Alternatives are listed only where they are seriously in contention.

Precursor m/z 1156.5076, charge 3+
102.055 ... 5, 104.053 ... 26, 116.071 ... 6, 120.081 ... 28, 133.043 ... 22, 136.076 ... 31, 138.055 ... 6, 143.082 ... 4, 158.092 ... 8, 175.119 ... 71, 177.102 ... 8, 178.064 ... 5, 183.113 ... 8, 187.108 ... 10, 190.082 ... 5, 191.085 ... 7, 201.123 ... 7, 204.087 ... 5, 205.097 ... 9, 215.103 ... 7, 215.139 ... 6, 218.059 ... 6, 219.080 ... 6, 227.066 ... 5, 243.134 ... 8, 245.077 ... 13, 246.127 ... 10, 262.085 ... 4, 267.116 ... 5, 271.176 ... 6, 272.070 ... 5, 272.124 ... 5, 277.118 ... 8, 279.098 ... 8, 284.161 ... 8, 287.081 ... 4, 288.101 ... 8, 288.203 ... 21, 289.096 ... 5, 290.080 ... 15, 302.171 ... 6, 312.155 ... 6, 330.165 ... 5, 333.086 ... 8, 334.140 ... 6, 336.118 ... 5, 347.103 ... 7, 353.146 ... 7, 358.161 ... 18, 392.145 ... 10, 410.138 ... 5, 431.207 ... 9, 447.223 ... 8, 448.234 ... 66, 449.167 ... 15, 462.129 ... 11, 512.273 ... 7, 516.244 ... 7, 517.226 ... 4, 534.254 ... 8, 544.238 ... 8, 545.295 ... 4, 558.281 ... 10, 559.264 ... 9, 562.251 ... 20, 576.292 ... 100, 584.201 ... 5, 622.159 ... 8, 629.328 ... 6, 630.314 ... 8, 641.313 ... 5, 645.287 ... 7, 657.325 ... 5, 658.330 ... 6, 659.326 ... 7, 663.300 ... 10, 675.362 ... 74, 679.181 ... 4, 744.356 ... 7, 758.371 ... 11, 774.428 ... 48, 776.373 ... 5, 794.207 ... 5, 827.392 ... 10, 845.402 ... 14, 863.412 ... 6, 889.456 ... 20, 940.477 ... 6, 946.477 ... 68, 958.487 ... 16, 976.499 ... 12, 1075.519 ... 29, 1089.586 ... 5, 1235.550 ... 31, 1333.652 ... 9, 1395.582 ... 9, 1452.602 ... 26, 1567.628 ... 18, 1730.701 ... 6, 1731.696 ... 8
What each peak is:
ion	m/z
y1	175.119
y2	288.203
y3	448.234
y4	576.292
y5	675.362
y6	774.428
y7	889.456
y8	946.477
y9	1075.519
y10	1235.550
y11	1395.582
y12	1452.602
y13	1567.628
y14	1730.701
b4	447.223
b5	562.251
b8	863.412
b9	976.499
b10	1089.586
b12	1333.652
y1-NH3	158.092
y2-NH3	271.176
y3-NH3	431.207
y4-H2O	558.281
y4-NH3	559.264
y5-NH3	658.330
b5-H2O	544.238
b6-H2O	657.325
b7-H2O	758.371
b8-H2O	845.402
b9-H2O	958.487
a5	534.254
int(GF-CO)	177.102
int(SL-H2O)	183.113
int(VS)	187.108
int(SM-CO)	191.085
int(SL)	201.123
int(GF)	205.097
int(DV)	215.103
int(LT)	215.139
int(GC[+57.0215])	218.059
int(SM)	219.080
int(ED-H2O)	227.066
int(LE)	243.134
int(ED)	245.077
int(C[+57.0215]E-CO)	262.085
int(C[+57.0215]E-H2O)	272.070
int(GDV)	272.124
int(FE)	277.118
int(YD)	279.098
int(LTS-H2O)	284.161
int(QC[+57.0215])	289.096
int(C[+57.0215]E)	290.080
int(LTS)	302.171
int(DLT-H2O)	312.155
int(DLT)	330.165
int(DGC[+57.0215])	333.086
int(GFE)	334.140
int(YDG)	336.118
int(C[+57.0215]EG)	347.103
int(EDL)	358.161
int(FED)	392.145
int(MYD)	410.138
int(GFED)	449.167
int(C[+57.0215]EGD)	462.129
imm. E	102.055
imm. M	104.053
imm. F	120.081
imm. C(cam)	133.043
imm. Y	136.076
y14+i	1731.696
Peptide: IGFEDLTSLLEDVSSMYDGC[+57.0215]C[+57.0215]EGDVVQC[+57.0215]IR, very high
Modified residues: carbamidomethylation on C20, carbamidomethylation on C21 and carbamidomethylation on C28; Monoisotopic mass: 3466.5037 Da; Share of listed intensity explained: 86%; Cleavages seen: 20 of 29; Source protein: Afamin (Afm, P36953); Position in protein: 250-279

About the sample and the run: Organism: Rattus norvegicus. Sample conditions: method: nanoLC-MS/MS, data-dependent acquisition, label-free. Enzymatic digestion was performed using trypsin.